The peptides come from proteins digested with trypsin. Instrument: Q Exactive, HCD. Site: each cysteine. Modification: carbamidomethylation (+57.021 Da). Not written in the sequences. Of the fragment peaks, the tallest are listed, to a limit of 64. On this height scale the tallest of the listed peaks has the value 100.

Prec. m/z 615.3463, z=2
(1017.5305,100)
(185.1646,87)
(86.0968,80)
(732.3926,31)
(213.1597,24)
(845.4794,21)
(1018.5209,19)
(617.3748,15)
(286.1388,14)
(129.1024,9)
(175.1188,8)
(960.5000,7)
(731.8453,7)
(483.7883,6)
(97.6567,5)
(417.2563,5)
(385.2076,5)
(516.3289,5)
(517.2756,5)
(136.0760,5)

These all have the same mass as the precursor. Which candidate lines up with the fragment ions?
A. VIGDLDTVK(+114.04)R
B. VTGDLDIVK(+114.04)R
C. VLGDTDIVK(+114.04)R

Option: A; peptide: VIGDLDTVK(+114.04)R.

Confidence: 99%
Peak annotations: 175.1188 y1, 417.2563 y2, 516.3289 y3, 617.3748 y4, 732.3926 y5, 845.4794 y6, 960.5000 y7, 1017.5305 y8, 213.1597 b2, 385.2076 b4, 185.1646 a2, 286.1388 internal IGD, 86.0968 L/I immonium